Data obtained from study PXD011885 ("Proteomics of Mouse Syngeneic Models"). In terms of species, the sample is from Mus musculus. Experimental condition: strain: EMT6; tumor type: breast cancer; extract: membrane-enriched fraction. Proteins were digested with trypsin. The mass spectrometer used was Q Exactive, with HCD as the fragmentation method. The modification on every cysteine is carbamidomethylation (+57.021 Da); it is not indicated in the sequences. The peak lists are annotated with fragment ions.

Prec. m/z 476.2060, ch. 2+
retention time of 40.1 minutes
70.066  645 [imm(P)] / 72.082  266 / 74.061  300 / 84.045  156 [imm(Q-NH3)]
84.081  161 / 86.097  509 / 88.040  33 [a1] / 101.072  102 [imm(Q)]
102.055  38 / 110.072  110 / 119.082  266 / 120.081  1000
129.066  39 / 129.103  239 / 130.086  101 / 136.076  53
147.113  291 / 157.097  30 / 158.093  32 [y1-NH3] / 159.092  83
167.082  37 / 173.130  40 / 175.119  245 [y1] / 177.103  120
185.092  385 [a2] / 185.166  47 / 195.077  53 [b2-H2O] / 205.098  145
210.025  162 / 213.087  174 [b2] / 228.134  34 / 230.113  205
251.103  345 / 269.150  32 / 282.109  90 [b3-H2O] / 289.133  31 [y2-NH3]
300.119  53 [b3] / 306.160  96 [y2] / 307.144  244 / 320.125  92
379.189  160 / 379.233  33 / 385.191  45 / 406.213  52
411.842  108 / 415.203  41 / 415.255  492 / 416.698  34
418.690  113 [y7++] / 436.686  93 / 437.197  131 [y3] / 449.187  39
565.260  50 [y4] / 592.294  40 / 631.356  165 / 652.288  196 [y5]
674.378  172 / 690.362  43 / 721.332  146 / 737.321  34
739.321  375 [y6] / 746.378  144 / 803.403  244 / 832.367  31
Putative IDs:
1. DPSSQMMR (99%)
Chemical formula: C36H62N12O14S2; Calculated monoisotopic mass: 950.3950 Da; Mass error: +2.6 ppm; Intensity explained: 29%; Cleavages seen: 7 of 7; Species: Mus musculus; Order not fixed by the main ion series: none